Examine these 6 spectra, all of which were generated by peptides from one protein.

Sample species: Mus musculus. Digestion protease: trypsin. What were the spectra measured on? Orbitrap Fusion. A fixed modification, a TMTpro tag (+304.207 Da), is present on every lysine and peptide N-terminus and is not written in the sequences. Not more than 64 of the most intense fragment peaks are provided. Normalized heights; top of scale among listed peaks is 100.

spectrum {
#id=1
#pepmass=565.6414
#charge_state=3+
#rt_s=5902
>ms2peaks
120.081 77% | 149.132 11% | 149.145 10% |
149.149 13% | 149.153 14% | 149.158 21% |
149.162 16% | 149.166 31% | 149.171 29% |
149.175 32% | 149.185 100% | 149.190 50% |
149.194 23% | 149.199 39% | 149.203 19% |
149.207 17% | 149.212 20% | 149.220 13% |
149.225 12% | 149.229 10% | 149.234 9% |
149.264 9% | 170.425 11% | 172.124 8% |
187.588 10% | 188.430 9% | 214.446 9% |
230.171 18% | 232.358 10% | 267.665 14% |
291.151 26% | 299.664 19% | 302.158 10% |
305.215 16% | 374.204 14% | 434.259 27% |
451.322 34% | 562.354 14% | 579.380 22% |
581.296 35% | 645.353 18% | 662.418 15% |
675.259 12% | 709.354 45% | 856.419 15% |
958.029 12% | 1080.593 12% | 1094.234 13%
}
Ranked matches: {"EM(+15.99)QFLM(+15.99)QK": "almost certain"}
Fragment ions:
- 120.081: F immonium
- 305.215: tag ion
- 434.259: b1
- 451.322: y1
- 562.354: y2-NH3
- 579.380: y2
- 581.296: b2
- 645.353: b3-CH4SO
- 662.418: y3-CH4SO
- 709.354: b3
- 856.419: b4

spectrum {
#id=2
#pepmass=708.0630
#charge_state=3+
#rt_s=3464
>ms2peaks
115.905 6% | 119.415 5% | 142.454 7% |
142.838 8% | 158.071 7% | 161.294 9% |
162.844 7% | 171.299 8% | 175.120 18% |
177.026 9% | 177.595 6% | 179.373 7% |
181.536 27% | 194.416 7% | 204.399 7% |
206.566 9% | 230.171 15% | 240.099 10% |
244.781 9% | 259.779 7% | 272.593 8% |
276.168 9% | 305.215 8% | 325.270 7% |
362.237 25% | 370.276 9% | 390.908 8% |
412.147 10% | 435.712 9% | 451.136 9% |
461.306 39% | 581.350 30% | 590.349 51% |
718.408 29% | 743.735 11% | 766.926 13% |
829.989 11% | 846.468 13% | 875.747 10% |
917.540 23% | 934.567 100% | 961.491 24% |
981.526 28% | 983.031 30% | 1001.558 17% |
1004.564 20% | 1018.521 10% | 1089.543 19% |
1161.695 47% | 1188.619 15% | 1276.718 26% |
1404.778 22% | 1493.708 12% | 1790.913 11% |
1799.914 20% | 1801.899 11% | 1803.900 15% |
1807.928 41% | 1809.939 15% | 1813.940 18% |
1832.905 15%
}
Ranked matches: {"GVEQQDGAVPEKTR": "almost certain"}
Fragment ions:
- 175.120: y1
- 276.168: y2
- 305.215: tag ion
- 362.237: b1
- 461.306: b2
- 581.350: y8++
- 590.349: b3
- 718.408: b4
- 766.926: y11++
- 846.468: b5
- 917.540: y5-NH3
- 934.567: y5
- 961.491: b6
- 1018.521: b7
- 1089.543: b8
- 1161.695: y8
- 1188.619: b9
- 1276.718: y9
- 1404.778: y10

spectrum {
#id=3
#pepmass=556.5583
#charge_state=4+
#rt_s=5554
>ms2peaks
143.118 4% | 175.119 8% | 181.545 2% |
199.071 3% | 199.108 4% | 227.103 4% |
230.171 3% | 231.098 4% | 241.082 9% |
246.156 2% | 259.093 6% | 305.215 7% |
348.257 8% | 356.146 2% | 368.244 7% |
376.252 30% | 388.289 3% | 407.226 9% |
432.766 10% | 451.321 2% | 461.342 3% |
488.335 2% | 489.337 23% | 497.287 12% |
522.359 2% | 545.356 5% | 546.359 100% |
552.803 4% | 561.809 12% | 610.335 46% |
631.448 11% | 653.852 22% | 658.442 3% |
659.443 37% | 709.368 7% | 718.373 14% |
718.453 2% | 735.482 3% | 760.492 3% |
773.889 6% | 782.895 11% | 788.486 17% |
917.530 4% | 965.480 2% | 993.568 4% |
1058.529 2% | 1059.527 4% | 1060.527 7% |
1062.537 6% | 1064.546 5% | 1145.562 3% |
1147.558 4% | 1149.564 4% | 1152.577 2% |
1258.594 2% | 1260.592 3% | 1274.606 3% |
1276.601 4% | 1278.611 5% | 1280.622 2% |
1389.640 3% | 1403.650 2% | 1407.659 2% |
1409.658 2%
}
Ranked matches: {"ALGLEESPEEEGKAR": "almost certain"}
Fragment ions:
- 175.119: y1
- 199.108: internal PE-CO
- 227.103: internal PE
- 231.098: internal EE-CO
- 241.082: internal EE-H2O
- 246.156: y2
- 259.093: internal EE
- 305.215: tag ion
- 348.257: a1
- 356.146: internal PEE
- 368.244: y4++
- 376.252: b1
- 407.226: y8+++
- 432.766: y5++
- 461.342: a2
- 489.337: b2
- 497.287: y6++
- 546.359: b3
- 552.803: y7-H2O++
- 561.809: y7++
- 610.335: y8++
- 631.448: a4
- 653.852: y9++
- 659.443: b4
- 709.368: y10-H2O++
- 718.373: y10++
- 718.453: y4-NH3
- 735.482: y4
- 760.492: a5
- 773.889: y11-H2O++
- 782.895: y11++
- 788.486: b5
- 917.530: b6
- 993.568: y6

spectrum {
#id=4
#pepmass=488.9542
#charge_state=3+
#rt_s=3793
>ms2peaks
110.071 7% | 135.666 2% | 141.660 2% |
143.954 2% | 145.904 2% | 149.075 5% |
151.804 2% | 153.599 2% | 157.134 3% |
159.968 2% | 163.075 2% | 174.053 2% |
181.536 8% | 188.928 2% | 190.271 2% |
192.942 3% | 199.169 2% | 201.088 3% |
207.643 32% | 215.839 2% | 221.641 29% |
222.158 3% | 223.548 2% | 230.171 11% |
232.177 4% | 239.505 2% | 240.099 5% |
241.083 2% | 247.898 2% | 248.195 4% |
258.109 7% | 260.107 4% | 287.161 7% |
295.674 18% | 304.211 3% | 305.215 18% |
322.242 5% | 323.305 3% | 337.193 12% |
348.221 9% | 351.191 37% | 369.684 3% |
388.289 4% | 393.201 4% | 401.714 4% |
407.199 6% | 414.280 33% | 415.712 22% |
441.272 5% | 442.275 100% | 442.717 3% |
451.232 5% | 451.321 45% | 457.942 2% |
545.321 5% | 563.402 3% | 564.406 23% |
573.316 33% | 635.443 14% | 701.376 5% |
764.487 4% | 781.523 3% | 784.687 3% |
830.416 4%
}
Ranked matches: {"HMQEALK": "almost certain"}
Fragment ions:
- 110.071: H immonium
- 201.088: internal EA
- 221.641: b1++
- 240.099: internal QE-H2O
- 258.109: internal QE
- 260.107: internal MQ
- 287.161: b2++
- 305.215: tag ion
- 351.191: b3++
- 407.199: b4-NH3++
- 414.280: a1
- 415.712: b4++
- 442.275: b1
- 442.717: b5-NH3++
- 451.232: b5++
- 451.321: y1
- 545.321: a2
- 564.406: y2
- 573.316: b2
- 635.443: y3
- 701.376: b3
- 764.487: y4
- 830.416: b4

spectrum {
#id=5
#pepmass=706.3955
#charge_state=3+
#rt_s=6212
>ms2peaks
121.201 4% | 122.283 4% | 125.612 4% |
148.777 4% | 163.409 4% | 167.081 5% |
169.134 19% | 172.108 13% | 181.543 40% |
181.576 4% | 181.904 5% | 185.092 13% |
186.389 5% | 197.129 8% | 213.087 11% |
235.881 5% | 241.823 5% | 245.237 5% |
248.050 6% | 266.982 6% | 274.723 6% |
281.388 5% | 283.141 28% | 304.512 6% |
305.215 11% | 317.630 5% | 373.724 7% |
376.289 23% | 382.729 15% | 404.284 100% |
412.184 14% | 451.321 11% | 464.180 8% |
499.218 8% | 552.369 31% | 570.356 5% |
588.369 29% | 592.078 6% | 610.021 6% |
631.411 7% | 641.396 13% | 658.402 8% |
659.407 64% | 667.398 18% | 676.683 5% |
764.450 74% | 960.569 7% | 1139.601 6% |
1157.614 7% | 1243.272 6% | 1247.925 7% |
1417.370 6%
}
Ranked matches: {"VPSAPGQESPVPDTK": "almost certain"}
Fragment ions:
- 167.081: internal PS-H2O
- 169.134: internal PV-CO
- 185.092: internal PS
- 197.129: internal PV
- 213.087: internal PD
- 283.141: internal PGQ
- 305.215: tag ion
- 373.724: y4-H2O++
- 376.289: a1
- 382.729: y4++
- 404.284: b1
- 412.184: internal PGQE
- 451.321: y1
- 499.218: internal PGQES
- 552.369: y2
- 570.356: b3-H2O
- 588.369: b3
- 631.411: a4
- 641.396: b4-H2O
- 659.407: b4
- 667.398: y3
- 764.450: y4
- 960.569: y6
- 1139.601: b9-H2O
- 1157.614: b9

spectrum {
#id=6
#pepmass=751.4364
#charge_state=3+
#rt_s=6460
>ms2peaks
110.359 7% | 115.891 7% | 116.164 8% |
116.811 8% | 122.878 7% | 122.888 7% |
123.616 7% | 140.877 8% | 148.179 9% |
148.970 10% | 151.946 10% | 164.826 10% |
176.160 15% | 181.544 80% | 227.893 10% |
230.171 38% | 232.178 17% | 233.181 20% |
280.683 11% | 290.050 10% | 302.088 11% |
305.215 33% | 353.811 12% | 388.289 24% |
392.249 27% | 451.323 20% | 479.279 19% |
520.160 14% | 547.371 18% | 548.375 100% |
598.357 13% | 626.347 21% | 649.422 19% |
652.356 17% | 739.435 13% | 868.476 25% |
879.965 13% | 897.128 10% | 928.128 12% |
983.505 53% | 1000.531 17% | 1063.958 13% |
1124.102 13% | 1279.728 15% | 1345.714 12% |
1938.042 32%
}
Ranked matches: {"SSFLEDKSTTPK": "almost certain"}
Fragment ions:
- 305.215: tag ion
- 392.249: b1
- 451.323: y1
- 479.279: b2
- 548.375: y2
- 598.357: a3
- 626.347: b3
- 649.422: y3
- 739.435: b4
- 868.476: b5
- 983.505: b6

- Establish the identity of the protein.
  Microtubule-associated protein 1A (Map1a, Q9QYR6).